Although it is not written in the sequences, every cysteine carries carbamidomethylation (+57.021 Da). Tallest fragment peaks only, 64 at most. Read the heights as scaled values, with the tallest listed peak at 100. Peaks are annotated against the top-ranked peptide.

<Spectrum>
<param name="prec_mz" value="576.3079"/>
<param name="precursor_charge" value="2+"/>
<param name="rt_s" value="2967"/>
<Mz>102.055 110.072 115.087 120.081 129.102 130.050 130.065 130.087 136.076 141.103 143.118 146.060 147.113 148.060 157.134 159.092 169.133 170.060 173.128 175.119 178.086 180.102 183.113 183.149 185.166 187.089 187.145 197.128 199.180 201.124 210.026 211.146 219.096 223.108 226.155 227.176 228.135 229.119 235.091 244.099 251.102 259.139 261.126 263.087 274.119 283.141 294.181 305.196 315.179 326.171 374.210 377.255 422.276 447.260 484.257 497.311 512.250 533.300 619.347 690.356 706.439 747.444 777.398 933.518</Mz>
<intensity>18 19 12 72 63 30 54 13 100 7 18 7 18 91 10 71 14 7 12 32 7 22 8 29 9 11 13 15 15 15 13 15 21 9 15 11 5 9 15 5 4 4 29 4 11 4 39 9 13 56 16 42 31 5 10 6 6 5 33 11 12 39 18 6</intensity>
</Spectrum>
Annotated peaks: 148.060 = y(1)+, 159.092 = imm W, 326.171 = int PLD, 294.181 = int PPV, 747.444 = b(7)+, 619.347 = int PPVPLD, 422.276 = b(4)+, 130.050 = y(1)-H2O+, 219.096 = y(2)+, 102.055 = imm E, 226.155 = b(2)+, 305.196 = b(3)-H2O+, 933.518 = b(8)+, 512.250 = int PLDW
Possible sequences:
* KPPVPLDWAE 0.99
Molecular formula: C55H82N12O15; Calculated monoisotopic mass: 1150.6023 Da; Error: -0.9 ppm; Explained intensity: 35%; Source protein: SUMO-activating enzyme subunit 2 (Uba2, Q9Z1F9); Position in protein: 277-286; Measured neutral mass: 1150.601 Da; Peptide ends: one end was not made by the enzyme

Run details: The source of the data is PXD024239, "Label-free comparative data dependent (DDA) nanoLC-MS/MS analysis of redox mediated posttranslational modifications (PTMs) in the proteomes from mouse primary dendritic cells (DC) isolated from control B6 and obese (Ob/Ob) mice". The sample is from Mus musculus. Splenic dendritic cells (Flt3-L expanded) lysed; reduced (TCEP), alkylated (iodoacetamide), digested with Lys-C, trypsin and Glu-C; C18 desalted. Easy nLC 1000, 120 min gradient, Q Exactive HF positive DDA top15 HCD; technical duplicates. Digestion: trypsin. Mass spectrometer used: Q Exactive HF.